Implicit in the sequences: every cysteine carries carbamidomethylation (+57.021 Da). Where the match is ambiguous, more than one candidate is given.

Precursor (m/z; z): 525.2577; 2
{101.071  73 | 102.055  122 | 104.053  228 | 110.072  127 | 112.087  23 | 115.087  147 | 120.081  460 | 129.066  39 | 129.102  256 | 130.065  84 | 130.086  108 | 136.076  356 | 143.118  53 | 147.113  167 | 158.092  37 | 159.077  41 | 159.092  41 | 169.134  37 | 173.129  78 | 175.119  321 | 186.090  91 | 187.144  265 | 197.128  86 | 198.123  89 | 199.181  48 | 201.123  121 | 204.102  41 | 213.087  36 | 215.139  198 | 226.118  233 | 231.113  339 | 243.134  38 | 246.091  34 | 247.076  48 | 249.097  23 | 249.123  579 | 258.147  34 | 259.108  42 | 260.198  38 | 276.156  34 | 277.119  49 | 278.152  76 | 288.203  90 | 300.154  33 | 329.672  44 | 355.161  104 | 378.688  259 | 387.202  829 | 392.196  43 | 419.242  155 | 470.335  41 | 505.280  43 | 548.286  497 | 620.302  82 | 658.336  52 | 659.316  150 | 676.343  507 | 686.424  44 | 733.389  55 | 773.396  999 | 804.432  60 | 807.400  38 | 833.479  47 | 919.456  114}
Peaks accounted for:
175.119 → y1 +R
288.203 → y2 +L
419.242 → y3 +M
548.286 → y4 +E
676.343 → y5 +Q
773.396 → y6 +P
387.202 → y6^2
277.119 → b2 +EF
158.092 → y1-NH3
658.336 → y5-H2O
659.316 → y5-NH3
329.672 → y5-H2O^2
378.688 → y6-NH3^2
259.108 → b2-H2O
102.055 → a1
249.123 → a2
198.123 → internal PQ-CO
226.118 → internal PQ
355.161 → internal PQE
101.071 → Imm-Q
104.053 → Imm-M
112.087 → Imm-R-NH3
120.081 → Imm-F
Proposed sequence: EFPQEMLR
Conf.: 99%
Could also be: n/a
Modified residues: none; Chemical formula: C46H72N12O14S; Share of listed intensity explained: 62%; Backbone bonds with an ion: 6 of 7; From protein: E3 ubiquitin-protein ligase PHF7 (PHF7, Q9BWX1); Residues: 212-219; Organism: Homo sapiens; Observed mass: 1048.501 Da; Stretches of unproven order: E1-F2

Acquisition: Source organism: Homo sapiens. Sample details: material: ejaculated spermatozoa. enzyme=trypsin. Ions fragmented via HCD.